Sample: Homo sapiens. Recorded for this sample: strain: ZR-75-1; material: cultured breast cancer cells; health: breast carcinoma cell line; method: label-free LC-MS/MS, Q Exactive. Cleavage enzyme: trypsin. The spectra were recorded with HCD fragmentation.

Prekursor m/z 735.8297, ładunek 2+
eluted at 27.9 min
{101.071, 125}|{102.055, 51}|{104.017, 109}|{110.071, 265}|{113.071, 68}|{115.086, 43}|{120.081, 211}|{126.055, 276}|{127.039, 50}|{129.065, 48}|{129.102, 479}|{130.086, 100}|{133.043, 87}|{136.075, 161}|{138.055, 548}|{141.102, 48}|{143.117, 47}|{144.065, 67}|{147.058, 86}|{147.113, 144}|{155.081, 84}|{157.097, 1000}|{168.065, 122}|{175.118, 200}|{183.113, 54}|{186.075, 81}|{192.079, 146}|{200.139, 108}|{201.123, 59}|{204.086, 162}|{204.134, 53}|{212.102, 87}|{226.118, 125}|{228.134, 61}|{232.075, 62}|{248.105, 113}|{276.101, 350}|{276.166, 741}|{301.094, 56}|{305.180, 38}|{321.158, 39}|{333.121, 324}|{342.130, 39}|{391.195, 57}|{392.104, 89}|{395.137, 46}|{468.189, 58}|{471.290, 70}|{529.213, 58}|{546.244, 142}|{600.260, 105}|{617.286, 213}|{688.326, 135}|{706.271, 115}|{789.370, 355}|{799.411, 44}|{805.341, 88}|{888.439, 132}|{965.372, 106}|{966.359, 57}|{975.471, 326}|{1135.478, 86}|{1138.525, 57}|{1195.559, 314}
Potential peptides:
1) [+43.0058]-TMGYSVTAPEDTR [0.99]
Calculated mass: 1469.6457 Da | Cleavages seen: 10 of 12 | Observed mass: 1469.645 Da
Explained peaks:
immonium E 102.055
immonium Y 136.075
y1 175.118
a2 248.105
b2 276.101
y2 276.166
b3 333.121
int(PED) 342.130
y3 391.195
y5-NH3 600.260
y5 617.286
y6 688.326
y7 789.370
y8 888.439
y9 975.471
y10 1138.525
y11 1195.559